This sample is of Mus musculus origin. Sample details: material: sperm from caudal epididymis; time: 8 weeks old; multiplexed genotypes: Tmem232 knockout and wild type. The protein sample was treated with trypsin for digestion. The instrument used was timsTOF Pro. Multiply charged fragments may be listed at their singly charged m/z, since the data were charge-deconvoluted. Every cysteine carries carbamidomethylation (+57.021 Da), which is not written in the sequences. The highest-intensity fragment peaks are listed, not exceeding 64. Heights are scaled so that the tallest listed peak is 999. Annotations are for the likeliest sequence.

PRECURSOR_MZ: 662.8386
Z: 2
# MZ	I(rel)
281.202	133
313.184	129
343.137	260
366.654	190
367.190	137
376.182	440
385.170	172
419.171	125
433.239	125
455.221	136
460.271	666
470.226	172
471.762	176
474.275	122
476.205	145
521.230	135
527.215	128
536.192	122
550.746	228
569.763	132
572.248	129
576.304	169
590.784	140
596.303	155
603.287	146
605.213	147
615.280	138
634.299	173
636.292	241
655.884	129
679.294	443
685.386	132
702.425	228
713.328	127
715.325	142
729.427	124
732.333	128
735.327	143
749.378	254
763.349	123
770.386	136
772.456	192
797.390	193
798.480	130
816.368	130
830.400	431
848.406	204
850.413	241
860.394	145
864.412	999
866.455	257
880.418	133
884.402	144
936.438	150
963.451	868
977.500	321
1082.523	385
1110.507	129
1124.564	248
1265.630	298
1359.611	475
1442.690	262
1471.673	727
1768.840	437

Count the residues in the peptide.
Residues: 11.

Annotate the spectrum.
636.292 -> y5; 749.378 -> y6; 864.412 -> y7; 977.500 -> y8; 1124.564 -> y9; 576.304 -> b5; 936.438 -> b8

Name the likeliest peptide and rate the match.
SLFLDLCSLEK
Conf.: almost certain, 99%

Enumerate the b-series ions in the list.
b5 and b8.

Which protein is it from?
Cyclic nucleotide-binding domain-containing protein 2 (Cnbd2, Q9D5U8), residues 617 to 627.